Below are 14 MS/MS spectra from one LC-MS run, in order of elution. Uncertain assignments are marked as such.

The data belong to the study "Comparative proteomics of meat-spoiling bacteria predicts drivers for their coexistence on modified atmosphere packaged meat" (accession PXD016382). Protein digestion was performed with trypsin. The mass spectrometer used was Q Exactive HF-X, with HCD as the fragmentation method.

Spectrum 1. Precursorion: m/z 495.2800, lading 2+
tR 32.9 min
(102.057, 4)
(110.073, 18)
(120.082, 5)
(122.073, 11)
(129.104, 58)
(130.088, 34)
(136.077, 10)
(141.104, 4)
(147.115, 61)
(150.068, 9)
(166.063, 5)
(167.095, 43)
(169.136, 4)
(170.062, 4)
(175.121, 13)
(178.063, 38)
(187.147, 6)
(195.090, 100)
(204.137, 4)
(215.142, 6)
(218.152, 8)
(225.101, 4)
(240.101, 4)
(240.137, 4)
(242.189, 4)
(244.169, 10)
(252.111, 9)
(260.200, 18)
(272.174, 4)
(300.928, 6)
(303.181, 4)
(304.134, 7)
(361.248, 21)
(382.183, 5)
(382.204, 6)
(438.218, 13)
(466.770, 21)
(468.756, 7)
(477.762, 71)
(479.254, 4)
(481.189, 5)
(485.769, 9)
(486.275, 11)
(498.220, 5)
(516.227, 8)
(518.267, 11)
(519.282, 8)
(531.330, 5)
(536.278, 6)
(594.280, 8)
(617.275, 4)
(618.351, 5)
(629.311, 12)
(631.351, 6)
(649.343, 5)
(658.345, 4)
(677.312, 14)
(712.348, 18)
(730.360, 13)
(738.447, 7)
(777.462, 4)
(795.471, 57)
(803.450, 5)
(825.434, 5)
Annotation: y(1) +K at 147.115; y(2) +I at 260.200; y(3) +T at 361.248; y(6) +TYI at 738.447; y(7) +G at 795.471; y(8)(2+) +H at 466.770; b(2) +GH at 195.090; b(3) +G at 252.111; b(5) +TY at 516.227; b(6) +I at 629.311; b(7) +T at 730.360; y(1)-H2O at 129.104; y(1)-NH3 at 130.088; y(2)-H2O at 242.189; y(7)-H2O at 777.462; b(5)-H2O at 498.220; b(7)-H2O at 712.348; b(8)-H2O at 825.434; a(2) at 167.095; parent-H2O(2+) at 486.275; internal-IT-CO at 187.147; internal-IT at 215.142; internal-TYIT at 479.254; immonium H at 110.073; immonium Y at 136.077
Potential peptides:
1. GHGTYITIK (confidence 99%)
Monoisotopic mass: 988.5342 Da
Stretches of unproven order: T4-Y5

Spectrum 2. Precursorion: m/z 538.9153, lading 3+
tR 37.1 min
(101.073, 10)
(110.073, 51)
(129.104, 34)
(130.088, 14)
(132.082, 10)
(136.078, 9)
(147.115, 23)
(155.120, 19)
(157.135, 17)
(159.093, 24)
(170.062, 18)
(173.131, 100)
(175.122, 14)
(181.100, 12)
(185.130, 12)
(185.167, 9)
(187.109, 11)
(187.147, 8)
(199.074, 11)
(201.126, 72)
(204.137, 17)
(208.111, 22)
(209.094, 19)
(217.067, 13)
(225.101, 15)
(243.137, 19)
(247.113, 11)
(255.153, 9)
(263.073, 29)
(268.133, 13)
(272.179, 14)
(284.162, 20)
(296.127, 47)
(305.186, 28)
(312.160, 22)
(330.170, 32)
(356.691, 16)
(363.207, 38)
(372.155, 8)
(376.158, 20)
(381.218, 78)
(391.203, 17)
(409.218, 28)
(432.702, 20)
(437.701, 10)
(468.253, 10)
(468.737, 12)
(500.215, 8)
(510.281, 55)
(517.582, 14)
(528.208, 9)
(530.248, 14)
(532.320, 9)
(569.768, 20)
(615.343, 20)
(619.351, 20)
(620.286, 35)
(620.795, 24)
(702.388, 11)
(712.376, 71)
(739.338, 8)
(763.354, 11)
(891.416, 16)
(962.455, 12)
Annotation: y(1) +K at 147.115; y(2) +G at 204.137; y(3) +T at 305.186; y(4) +Y at 468.253; y(6) +PF at 712.376; y(6)(2+) at 356.691; y(8)(2+) +SH at 468.737; y(10)(2+) +SD at 569.768; b(2) +M(+15.99)D at 263.073; b(3) +I at 376.158; y(1)-H2O at 129.104; y(1)-NH3 at 130.088; y(2)-NH3 at 187.109; b(2)-CH4SO at 199.074; b(3)-CH4SO at 312.160; parent-CH4SO(3+) at 517.582; internal-DIT at 330.170; immonium H at 110.073; immonium Y at 136.078
Potential peptides:
1. M(+15.99)DITSDSHPFYTGK (confidence 99%)
Monoisotopic mass: 1613.7032 Da
Stretches of unproven order: M1-D2, S5-D6, S7-H8, P9-F10

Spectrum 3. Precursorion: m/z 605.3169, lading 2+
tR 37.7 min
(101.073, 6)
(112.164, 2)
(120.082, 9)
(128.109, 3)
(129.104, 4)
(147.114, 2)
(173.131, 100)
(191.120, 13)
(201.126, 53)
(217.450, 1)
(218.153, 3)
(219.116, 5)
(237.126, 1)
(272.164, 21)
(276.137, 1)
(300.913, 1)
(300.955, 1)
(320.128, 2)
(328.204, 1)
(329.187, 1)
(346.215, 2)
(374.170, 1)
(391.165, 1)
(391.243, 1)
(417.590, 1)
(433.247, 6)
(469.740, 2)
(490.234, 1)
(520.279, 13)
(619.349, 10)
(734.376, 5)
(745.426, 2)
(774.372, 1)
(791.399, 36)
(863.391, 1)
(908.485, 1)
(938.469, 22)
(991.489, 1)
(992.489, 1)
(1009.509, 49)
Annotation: y(1) +K at 147.114; y(2) +A at 218.153; y(3) +Q at 346.215; y(4) +S at 433.247; y(5) +S at 520.279; y(6) +V at 619.349; y(7) +D at 734.376; y(8) +G at 791.399; y(9) +F at 938.469; y(9)(2+) at 469.740; y(10) +A at 1009.509; b(2) +TV at 201.126; b(3) +A at 272.164; b(10) at 992.489; y(1)-H2O at 129.104; y(3)-H2O at 328.204; y(3)-NH3 at 329.187; y(8)-NH3 at 774.372; y(10)-H2O at 991.489; a(2) at 173.131; internal-AF-CO at 191.120; internal-AF at 219.116; internal-AFG at 276.137; internal-FGD at 320.128; internal-SSQA at 374.170; internal-AFGD at 391.165; immonium Q at 101.073; immonium F at 120.082
Potential peptides:
1. TVAFGDVSSQAK (confidence 99%)
Monoisotopic mass: 1208.6037 Da
Protein's organism: Leuconostoc gasicomitatum
Stretches of unproven order: T1-V2

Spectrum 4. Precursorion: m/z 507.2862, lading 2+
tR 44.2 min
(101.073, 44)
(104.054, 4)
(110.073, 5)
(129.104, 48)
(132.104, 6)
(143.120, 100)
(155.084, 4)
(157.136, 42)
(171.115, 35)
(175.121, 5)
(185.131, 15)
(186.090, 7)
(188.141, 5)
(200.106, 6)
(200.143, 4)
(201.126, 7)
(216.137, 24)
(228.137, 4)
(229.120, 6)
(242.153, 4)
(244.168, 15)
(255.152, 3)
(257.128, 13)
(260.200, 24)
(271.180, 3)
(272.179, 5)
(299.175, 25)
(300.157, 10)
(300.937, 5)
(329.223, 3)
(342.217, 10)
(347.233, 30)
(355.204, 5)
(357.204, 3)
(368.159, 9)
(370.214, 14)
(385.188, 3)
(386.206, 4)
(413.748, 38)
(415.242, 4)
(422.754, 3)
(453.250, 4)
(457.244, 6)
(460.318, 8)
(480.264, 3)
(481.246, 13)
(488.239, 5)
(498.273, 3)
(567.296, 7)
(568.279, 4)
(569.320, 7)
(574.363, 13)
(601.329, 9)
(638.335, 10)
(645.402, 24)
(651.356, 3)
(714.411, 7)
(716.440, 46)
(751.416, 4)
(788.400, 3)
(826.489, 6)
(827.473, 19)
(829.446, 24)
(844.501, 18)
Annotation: y(2) +PK at 244.168; y(4) +DE at 488.239; y(5) +I at 601.329; y(6) +I at 714.411; y(7) +D at 829.446; b(2) +AL at 185.131; b(3) +D at 300.157; y(1)-H2O at 129.104; y(3)-H2O at 355.204; a(2) at 157.136; parent-H2O(2+) at 498.273
Potential peptides:
1. ALDIIDEPK (confidence 99%)
Monoisotopic mass: 1012.5441 Da
Protein's organism: Leuconostoc gelidum
Stretches of unproven order: A1-L2, D6-E7, P8-K9
Apparently also in the isolation window: GLQAANISKL (2+, m/z 507.81): y(1) at 132.104; b(2) at 171.115; y(2) at 260.200; b(3) at 299.175; y(3) at 347.233; b(4) at 370.214; y(4) at 460.318; y(5) at 574.363; y(6) at 645.402; y(7) at 716.440; y(8) at 844.501

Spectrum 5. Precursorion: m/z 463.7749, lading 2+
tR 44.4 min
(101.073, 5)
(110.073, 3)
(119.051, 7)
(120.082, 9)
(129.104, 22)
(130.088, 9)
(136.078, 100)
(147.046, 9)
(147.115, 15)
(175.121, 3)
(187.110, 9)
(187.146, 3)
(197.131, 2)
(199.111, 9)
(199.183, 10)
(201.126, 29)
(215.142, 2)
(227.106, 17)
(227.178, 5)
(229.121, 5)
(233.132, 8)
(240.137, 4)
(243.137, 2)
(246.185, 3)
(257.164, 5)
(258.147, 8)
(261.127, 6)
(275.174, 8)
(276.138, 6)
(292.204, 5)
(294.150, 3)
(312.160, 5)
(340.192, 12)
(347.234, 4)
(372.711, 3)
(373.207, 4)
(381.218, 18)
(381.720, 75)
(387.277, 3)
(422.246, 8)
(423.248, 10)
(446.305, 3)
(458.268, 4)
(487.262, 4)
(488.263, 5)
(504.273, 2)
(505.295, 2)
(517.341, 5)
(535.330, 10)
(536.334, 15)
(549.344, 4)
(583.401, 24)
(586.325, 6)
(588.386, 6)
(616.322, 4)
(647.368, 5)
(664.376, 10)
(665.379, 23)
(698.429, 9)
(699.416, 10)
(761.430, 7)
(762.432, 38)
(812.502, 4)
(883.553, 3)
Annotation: y(1) +R at 175.121; y(3) +IV at 387.277; y(5) +PV at 583.401; y(5)(2+) at 292.204; y(6) +D at 698.429; b(2) +DI at 229.121; y(2)-NH3 at 257.164; a(2) at 201.126
Potential peptides:
1. DIDPVIVR (confidence 90%)
Monoisotopic mass: 925.5233 Da
Stretches of unproven order: D1-I2, P4-V5, I6-V7
Apparently also in the isolation window: YPELFQK (2+, m/z 462.75): y(1) at 147.115; b(2) at 261.127; y(2) at 275.174; y(3) at 422.246; y(4) at 535.330; y(5) at 664.376; y(6) at 761.430

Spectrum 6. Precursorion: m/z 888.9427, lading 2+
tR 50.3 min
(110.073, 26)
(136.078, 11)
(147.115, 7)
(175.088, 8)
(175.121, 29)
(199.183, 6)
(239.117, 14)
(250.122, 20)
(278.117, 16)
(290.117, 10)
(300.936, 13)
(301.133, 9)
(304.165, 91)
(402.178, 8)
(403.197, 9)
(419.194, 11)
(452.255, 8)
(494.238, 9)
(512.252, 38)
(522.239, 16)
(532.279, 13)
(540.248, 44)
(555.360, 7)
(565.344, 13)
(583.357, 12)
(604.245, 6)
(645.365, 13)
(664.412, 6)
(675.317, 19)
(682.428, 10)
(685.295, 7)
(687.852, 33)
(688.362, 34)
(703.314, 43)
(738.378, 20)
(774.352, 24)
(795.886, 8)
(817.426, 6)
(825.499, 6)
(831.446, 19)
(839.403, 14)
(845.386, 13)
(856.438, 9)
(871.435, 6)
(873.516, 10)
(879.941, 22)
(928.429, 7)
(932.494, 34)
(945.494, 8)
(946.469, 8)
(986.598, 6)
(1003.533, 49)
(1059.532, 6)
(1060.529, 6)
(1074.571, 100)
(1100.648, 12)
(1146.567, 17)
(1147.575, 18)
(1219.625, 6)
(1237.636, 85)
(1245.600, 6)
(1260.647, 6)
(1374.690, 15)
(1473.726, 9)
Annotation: y(1) +R at 175.121; y(2) +E at 304.165; y(3) +D at 419.194; y(4) +L at 532.279; y(5) +L at 645.365; y(6) +W at 831.446; y(7) +T at 932.494; y(8) +A at 1003.533; y(9) +A at 1074.571; y(10) +Y at 1237.636; y(11) +H at 1374.690; y(11)(2+) at 687.852; y(12)(2+) +T at 738.378; y(13)(2+) +D at 795.886; y(14)(2+) +S at 839.403; b(5) at 540.248; b(6) +Y at 703.314; b(7) +A at 774.352; b(8) +A at 845.386; b(11) +TWL at 1245.600; b(13) +LD at 1473.726; y(10)-H2O at 1219.625; b(5)-H2O at 522.239; b(9)-H2O at 928.429; a(5) at 512.252; a(6) at 675.317; parent-H2O(2+) at 879.941; internal-TH at 239.117; internal-HY at 301.133; immonium H at 110.073; immonium Y at 136.078
Potential peptides:
1. VSDTHYAATWLLDER (confidence 99%)
Monoisotopic mass: 1775.8479 Da
Stretches of unproven order: none

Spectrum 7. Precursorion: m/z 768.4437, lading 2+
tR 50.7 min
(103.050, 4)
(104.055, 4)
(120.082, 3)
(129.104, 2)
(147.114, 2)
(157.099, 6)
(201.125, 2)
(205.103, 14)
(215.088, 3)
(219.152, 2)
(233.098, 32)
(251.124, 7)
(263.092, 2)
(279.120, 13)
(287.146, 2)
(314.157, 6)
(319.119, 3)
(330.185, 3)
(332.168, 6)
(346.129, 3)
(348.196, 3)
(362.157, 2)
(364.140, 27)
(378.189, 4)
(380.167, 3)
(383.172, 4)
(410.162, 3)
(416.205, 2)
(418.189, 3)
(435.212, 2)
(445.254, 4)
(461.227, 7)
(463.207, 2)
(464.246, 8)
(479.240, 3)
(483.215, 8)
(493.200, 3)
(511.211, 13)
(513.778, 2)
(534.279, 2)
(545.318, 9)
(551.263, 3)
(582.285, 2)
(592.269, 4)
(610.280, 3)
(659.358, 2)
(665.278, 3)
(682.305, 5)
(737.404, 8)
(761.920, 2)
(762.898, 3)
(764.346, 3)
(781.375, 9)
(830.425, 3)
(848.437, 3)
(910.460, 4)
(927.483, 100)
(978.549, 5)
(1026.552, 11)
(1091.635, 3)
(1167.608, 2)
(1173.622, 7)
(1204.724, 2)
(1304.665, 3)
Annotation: y(1) +K at 147.114; y(6) at 737.404; y(8) +LQ at 978.549; y(9) +I at 1091.635; y(10) +L at 1204.724; b(2) +MT at 233.098; b(3) +V at 332.168; b(4) +L at 445.254; y(1)-H2O at 129.104; y(7)-NH3 at 848.437; b(2)-H2O at 215.088; b(3)-H2O at 314.157; a(2) at 205.103; immonium M at 104.055
Potential peptides:
1. MTVLILQPELHNK (confidence 99%)
Monoisotopic mass: 1534.8541 Da
Stretches of unproven order: M1-T2, L6-Q7, P8-N12
Apparently also in the isolation window: TMMFVPGNNPAMVK (2+, m/z 768.88): b(3) at 364.140; b(4) at 511.211; y(5) at 545.318; b(5) at 610.280; y(8) at 830.425; y(9) at 927.483; y(10) at 1026.552; y(11) at 1173.622; y(12) at 1304.665

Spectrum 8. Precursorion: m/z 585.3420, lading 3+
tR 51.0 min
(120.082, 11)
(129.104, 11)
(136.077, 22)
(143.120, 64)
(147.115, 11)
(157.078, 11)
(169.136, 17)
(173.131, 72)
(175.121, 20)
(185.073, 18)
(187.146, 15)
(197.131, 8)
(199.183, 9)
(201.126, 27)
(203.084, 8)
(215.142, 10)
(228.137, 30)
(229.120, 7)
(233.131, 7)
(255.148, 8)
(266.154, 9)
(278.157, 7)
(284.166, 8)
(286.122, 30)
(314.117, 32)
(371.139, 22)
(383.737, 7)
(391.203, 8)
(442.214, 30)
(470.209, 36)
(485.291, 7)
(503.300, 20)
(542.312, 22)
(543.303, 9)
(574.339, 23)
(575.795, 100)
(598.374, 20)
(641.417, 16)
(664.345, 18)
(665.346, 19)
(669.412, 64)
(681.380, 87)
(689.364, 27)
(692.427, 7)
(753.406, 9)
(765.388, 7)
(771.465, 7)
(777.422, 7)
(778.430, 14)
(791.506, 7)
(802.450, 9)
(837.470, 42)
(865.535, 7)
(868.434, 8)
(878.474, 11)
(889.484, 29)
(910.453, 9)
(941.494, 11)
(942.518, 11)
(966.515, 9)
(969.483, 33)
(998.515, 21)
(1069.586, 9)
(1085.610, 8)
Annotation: y(1) +R at 175.121; y(5) at 503.300; y(6) +A at 574.339; y(7) +D at 689.364; y(8) +L at 802.450; y(9) +S at 889.484; y(11) +PV at 1085.610; y(11)(2+) at 543.303; b(5) at 485.291; b(6) +L at 598.374; b(7) +A at 669.412; b(8)(2+) +P at 383.737; b(9) +V at 865.535; a(7) at 641.417
Potential peptides:
1. RASLGLAPVSLDAGLSAR (confidence 99%)
Monoisotopic mass: 1752.9846 Da
Protein's organism: Leuconostoc gasicomitatum
Stretches of unproven order: R1-G5, G14-A17

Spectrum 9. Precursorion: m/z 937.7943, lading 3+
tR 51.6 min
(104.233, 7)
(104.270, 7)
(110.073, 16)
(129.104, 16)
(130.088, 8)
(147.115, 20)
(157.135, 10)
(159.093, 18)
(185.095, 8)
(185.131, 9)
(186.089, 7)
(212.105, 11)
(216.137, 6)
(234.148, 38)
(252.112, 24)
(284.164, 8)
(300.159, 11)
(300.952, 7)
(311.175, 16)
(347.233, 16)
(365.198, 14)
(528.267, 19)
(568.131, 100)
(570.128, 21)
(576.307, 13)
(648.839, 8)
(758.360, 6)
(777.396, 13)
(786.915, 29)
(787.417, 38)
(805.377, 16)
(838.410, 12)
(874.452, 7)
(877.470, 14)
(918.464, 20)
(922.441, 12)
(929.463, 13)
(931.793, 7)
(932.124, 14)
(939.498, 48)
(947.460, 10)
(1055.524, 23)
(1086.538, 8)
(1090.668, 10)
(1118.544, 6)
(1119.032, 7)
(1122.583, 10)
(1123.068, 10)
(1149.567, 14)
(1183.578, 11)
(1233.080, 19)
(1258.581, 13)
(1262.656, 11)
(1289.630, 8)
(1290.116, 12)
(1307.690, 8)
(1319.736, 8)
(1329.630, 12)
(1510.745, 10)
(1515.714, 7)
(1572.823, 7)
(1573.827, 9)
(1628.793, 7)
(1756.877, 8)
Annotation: y(1) +K at 147.115; y(2) +S at 234.148; y(3) +I at 347.233; y(5) +ND at 576.307; y(7) +ND at 805.377; y(8) +L at 918.464; y(9) +H at 1055.524; y(9)(2+) at 528.267; y(10) +Q at 1183.578; y(11)(2+) +L at 648.839; y(13)(2+) +AW at 777.396; b(2) +LA at 185.131; b(3) +D at 300.159; b(8) at 874.452; b(10) +PD at 1086.538; b(12) +GD at 1258.581; b(13) +A at 1329.630; b(14) +W at 1515.714; b(14)(2+) at 758.360; b(15) +L at 1628.793; b(17)(2+) +QH at 947.460; b(20)(2+) +LND at 1118.544; b(22)(2+) +ND at 1233.080; b(23)(2+) +I at 1289.630; y(1)-H2O at 129.104; y(1)-NH3 at 130.088; y(2)-H2O at 216.137; a(2) at 157.135; parent-H2O(3+) at 931.793; parent-NH3(3+) at 932.124; internal-HLN at 365.198; immonium H at 110.073; immonium W at 159.093
Potential peptides:
1. LADFAEARPDGDAWLQHLNDNDISK (confidence 99%)
Monoisotopic mass: 2810.3260 Da
Protein's organism: Leuconostoc gasicomitatum
Stretches of unproven order: L1-A2, F4-R8, P9-D10, G11-D12, N19-D20, N21-D22
Apparently also in the isolation window: TTVPNVINLTQDQATMK (2+, m/z 937.50): y(8) at 922.441; y(10) at 1149.567; y(11) at 1262.656; y(14) at 1572.823

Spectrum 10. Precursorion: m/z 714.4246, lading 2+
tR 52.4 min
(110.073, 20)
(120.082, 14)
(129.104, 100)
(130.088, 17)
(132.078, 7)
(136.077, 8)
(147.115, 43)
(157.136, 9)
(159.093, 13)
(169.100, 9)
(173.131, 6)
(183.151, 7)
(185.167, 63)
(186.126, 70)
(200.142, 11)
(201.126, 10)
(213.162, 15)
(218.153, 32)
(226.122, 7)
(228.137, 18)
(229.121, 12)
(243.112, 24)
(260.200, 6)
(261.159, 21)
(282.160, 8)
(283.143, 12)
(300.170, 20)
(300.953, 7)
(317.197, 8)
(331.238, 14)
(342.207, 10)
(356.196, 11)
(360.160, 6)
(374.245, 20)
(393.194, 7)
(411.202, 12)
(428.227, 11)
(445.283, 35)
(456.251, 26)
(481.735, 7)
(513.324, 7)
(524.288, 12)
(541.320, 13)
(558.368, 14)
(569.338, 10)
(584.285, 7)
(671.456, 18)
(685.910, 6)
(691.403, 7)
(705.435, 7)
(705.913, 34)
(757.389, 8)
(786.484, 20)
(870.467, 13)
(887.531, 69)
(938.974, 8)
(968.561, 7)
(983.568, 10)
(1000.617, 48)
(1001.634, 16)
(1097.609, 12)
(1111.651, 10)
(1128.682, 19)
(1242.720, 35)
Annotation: y(1) +K at 147.115; y(2) +A at 218.153; y(3) +L at 331.238; y(4) +N at 445.283; y(5) +I at 558.368; y(6) +L at 671.456; y(7) +D at 786.484; y(8) +T at 887.531; y(9) +L at 1000.617; y(10) +Q at 1128.682; y(11) +N at 1242.720; y(12)(2+) +K at 685.910; b(2) +GK at 186.126; b(3) +N at 300.170; b(4) +Q at 428.227; b(5) +L at 541.320; b(7) +TD at 757.389; b(9) +LI at 983.568; b(10) +N at 1097.609; y(1)-H2O at 129.104; y(1)-NH3 at 130.088; y(2)-H2O at 200.142; y(2)-NH3 at 201.126; y(10)-NH3 at 1111.651; b(2)-NH3 at 169.100; b(3)-H2O at 282.160; b(3)-NH3 at 283.143; b(4)-NH3 at 411.202; b(5)-NH3 at 524.288; a(5) at 513.324; parent-NH3(2+) at 705.913; internal-IN at 228.137; internal-DL at 229.121; internal-NQ at 243.112; internal-DLI at 342.207; internal-NQL at 356.196; internal-DLIN at 456.251
Potential peptides:
1. GKNQLTDLINLAK (confidence 99%)
Monoisotopic mass: 1426.8144 Da
Stretches of unproven order: none

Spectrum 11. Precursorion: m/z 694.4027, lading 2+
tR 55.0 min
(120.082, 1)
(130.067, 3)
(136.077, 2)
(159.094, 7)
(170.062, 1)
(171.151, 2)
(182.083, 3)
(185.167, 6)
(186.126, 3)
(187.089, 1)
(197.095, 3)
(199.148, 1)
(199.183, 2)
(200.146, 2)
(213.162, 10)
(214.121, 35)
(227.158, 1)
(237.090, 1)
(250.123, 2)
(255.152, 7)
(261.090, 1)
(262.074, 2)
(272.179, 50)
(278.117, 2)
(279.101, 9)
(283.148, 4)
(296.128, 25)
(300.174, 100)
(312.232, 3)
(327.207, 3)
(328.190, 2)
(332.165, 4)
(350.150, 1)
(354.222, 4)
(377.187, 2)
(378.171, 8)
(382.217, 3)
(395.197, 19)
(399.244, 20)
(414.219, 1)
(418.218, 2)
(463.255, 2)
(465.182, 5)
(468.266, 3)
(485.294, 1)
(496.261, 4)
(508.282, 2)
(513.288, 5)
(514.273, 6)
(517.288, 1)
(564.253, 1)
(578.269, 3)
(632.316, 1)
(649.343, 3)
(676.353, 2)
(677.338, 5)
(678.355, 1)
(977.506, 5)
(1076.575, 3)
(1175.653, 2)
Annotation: y(6) at 678.355; y(9) +DAL at 977.506; y(10) +V at 1076.575; y(11) +V at 1175.653; b(2) +LV at 213.162; b(3) +V at 312.232; a(2) at 185.167; immonium F at 120.082
Potential peptides:
1. LVVVDALSFEAPK (confidence 90%)
Monoisotopic mass: 1386.7759 Da
Stretches of unproven order: L1-V2, D5-L7, S8-K13

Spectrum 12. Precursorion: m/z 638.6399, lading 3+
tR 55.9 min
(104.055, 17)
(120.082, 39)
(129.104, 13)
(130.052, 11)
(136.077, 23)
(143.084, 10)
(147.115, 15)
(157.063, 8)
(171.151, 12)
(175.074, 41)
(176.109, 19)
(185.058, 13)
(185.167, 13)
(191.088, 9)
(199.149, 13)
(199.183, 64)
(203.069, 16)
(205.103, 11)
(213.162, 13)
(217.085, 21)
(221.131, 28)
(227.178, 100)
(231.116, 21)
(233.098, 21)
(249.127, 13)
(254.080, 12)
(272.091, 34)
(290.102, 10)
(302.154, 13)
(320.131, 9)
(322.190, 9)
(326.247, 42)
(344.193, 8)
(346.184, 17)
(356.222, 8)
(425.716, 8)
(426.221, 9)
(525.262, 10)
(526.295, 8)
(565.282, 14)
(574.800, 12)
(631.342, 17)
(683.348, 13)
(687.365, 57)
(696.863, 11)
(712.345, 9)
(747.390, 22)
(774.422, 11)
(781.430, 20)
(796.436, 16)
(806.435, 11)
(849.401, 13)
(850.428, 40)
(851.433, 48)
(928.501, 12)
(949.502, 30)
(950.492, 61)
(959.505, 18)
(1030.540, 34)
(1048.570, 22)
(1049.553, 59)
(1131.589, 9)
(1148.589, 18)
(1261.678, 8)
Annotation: y(1) +K at 147.115; y(6) at 712.345; y(7) +H at 849.401; y(9)(2+) +VT at 525.262; y(10) +V at 1148.589; y(10)(2+) at 574.800; y(11) +L at 1261.678; y(11)(2+) at 631.342; y(12)(2+) +M at 696.863; y(13)(2+) +T at 747.390; b(2) +DS at 203.069; b(3) +S at 290.102; y(1)-H2O at 129.104; y(5)-H2O at 565.282; b(2)-H2O at 185.058; b(3)-H2O at 272.091; a(2) at 175.074; internal-SMT at 320.131; internal-TML at 346.184; immonium M at 104.055; immonium F at 120.082
Potential peptides:
1. DSSMTMLVVTHEMSFAK (confidence 99%)
Monoisotopic mass: 1912.8733 Da
Stretches of unproven order: D1-S2, V9-T10, E12-A16

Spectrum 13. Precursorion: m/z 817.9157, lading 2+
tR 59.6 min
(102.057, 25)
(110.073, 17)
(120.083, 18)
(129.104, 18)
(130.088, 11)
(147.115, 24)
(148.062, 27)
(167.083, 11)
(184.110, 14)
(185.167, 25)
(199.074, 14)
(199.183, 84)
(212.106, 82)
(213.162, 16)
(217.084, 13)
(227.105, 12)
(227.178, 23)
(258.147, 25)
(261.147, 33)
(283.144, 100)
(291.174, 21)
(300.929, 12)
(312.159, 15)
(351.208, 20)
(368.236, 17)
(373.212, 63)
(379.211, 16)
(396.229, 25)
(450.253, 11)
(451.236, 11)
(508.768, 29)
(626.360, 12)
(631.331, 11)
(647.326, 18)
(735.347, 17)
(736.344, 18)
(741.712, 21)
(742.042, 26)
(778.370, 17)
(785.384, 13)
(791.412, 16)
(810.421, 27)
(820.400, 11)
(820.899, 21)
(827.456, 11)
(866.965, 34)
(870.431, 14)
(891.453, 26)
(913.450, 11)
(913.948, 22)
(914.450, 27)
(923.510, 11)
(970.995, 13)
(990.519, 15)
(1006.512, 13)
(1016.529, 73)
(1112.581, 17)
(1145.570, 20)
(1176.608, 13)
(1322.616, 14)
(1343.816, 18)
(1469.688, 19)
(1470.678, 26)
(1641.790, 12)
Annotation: y(5) at 631.331; y(6) +M(+15.99) at 778.370; y(7) +L at 891.453; y(8) +V at 990.519; y(9) +W at 1176.608; b(2) +ES at 217.084; y(7)-CH4SO at 827.456; b(2)-H2O at 199.074; b(3)-H2O at 312.159; a(1) at 102.057
Potential peptides:
1. ESLEWVLM(+15.99)PMVER (confidence 45%)
2. ESLEWVLMPM(+15.99)VER (confidence 45%)
Protein's organism: Leuconostoc gasicomitatum
Apparently also in the isolation window: VLDGAVAVLDGAAGVEPQTETVWR (3+, m/z 818.44): b(2) at 213.162; b(7) at 626.360; y(6) at 791.412; y(8) at 1016.529; y(9) at 1145.570

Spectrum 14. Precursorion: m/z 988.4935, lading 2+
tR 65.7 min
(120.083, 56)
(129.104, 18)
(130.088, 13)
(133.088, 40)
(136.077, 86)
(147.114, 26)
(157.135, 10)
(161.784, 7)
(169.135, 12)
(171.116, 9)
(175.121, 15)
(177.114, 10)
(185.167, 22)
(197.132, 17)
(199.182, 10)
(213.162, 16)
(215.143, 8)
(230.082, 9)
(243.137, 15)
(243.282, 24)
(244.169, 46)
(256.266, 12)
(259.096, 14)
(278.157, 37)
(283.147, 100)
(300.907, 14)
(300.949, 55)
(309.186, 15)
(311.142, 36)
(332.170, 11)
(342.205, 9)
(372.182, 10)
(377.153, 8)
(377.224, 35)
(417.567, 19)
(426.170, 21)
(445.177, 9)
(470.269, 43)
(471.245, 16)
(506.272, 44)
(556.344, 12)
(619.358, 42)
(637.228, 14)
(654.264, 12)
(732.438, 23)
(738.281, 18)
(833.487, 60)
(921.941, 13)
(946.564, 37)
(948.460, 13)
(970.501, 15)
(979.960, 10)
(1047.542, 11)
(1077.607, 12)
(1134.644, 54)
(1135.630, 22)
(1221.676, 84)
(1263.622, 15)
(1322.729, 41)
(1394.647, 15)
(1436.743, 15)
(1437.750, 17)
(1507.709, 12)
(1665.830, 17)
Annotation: y(1) +K at 147.114; y(2) +M at 278.157; y(3) +V at 377.224; y(4) +E at 506.272; y(5) +L at 619.358; y(6) +L at 732.438; y(7) +T at 833.487; y(8) +I at 946.564; y(9) +M at 1077.607; y(10) +G at 1134.644; y(11) +S at 1221.676; y(12) +T at 1322.729; y(13) +N at 1436.743; y(15) +DN at 1665.830; b(2) +YF at 311.142; b(3) +D at 426.170; b(5) +NN at 654.264; y(1)-H2O at 129.104; y(1)-NH3 at 130.088; b(5)-NH3 at 637.228; b(6)-NH3 at 738.281; a(2) at 283.147; parent-NH3(2+) at 979.960; internal-IT-H2O at 197.132; internal-IT at 215.143; internal-DN at 230.082; internal-LE at 243.137; internal-LEV at 342.205; internal-FDN at 377.153; immonium F at 120.083; immonium Y at 136.077; y(13) iso1 at 1437.750
Potential peptides:
1. YFDNNTSGMITLLEVMK (confidence 99%)
Monoisotopic mass: 1974.9431 Da
Stretches of unproven order: Y1-F2